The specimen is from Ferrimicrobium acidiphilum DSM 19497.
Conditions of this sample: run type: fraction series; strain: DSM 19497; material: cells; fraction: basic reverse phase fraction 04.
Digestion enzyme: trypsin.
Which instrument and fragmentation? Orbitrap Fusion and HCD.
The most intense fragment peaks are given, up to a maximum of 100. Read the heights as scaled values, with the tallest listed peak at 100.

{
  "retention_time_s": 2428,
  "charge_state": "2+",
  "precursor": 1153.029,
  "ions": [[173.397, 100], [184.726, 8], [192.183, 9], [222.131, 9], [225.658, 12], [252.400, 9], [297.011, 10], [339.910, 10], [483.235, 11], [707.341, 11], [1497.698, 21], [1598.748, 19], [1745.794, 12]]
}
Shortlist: {"FQFHFTPTYSSWMNQVER": "60%"}
Precursor neutral mass: 2304.043 Da
Fragment ions: 483.235 int(HFTP), 707.341 b5, 1497.698 y12, 1598.748 y13, 1745.794 y14